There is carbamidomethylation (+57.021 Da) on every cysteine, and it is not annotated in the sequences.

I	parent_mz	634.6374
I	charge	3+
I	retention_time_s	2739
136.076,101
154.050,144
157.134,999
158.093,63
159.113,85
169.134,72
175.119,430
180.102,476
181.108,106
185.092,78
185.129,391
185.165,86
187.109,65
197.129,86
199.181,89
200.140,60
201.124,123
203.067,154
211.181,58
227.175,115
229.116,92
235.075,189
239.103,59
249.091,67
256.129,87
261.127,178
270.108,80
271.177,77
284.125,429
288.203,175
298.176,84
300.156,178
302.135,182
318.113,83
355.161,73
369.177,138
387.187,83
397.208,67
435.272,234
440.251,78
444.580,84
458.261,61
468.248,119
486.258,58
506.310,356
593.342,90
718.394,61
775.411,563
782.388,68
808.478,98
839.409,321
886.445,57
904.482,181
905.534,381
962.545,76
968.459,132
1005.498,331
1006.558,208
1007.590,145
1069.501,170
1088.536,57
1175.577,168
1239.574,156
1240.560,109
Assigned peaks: [(175.119, "y1"), (288.203, "y2"), (435.272, "y3"), (506.310, "y4"), (782.388, "y6"), (839.409, "y7"), (968.459, "y8"), (1069.501, "y9"), (185.129, "b2"), (300.156, "b3"), (387.187, "b4"), (486.258, "b5"), (158.093, "y1-17"), (271.177, "y2-17"), (718.394, "y6-64"), (775.411, "y7-64"), (1005.498, "y9-64"), (1239.574, "y11-64"), (369.177, "b4-18"), (468.248, "b5-18"), (157.134, "a2"), (458.261, "a5"), (284.125, "int DSV-18"), (302.135, "int DSV")]
Rank 1: ALDSVISM[Oxidation]TEGM[Oxidation]EAFLR (near certain)
Modifications: oxidation on M8 and oxidation on M12
Formula: C80H132N20O29S2
Calculated monoisotopic mass: 1900.8911 Da
Precursor error: -0.4 ppm
Intensity explained: 55%
Protein: Protein virilizer homolog (VIRMA, Q69YN4)
Taxon: Homo sapiens
Neutral mass: 1900.890 Da
Order taken from the database: A1-L2, I6-M8, M12-E13

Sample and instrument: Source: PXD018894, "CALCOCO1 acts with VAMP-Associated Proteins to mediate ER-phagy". Source organism: Homo sapiens. The sample: strain: Flp-In T-REx HEK293; material: cell lysate; genotype: stable expression of EGFP-CALCOCO1; treatment: bait: EGFP-CALCOCO1; extract: GFP immunoprecipitate. The proteins had been digested by trypsin. Instrument used: Q Exactive. Fragmentation used: HCD.